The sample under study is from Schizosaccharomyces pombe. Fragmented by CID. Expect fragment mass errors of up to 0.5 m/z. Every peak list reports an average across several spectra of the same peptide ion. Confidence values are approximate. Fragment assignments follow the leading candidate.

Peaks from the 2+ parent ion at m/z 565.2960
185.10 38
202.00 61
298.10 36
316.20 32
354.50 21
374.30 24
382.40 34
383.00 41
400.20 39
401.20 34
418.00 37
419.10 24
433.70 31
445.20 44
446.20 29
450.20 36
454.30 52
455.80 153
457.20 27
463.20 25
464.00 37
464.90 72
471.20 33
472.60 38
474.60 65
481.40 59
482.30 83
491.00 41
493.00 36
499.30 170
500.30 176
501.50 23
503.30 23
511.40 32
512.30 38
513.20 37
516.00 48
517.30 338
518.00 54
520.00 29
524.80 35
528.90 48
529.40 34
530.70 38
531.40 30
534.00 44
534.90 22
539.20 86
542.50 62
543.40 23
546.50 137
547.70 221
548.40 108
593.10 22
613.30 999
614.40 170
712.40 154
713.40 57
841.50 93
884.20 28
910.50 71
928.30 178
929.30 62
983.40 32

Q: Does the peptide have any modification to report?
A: Negative.

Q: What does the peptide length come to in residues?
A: 11 amino acid residues.

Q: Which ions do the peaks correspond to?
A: 185.10 [b2-NH3+] | 202.00 [b2+] | 374.30 [y3+] | 400.20 [b4-H2O+] | 418.00 [b4+] | 445.20 [y4+] | 455.80 [y9-H2O++] | 499.30 [b5-H2O+ or y5-NH3+] | 500.30 [b5-NH3+] | 517.30 [b5+] | 613.30 [y6+] | 614.40 [y6+ isotope] | 712.40 [y7+] | 713.40 [y7+ isotope] | 841.50 [y8+] | 910.50 [y9-H2O+] | 928.30 [y9+] | 929.30 [y9+ isotope] | 983.40 [b10+]

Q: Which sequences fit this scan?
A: SNSEVPAAQVK, probability 0.99

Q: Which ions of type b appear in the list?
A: b2, b4, b5 and b10.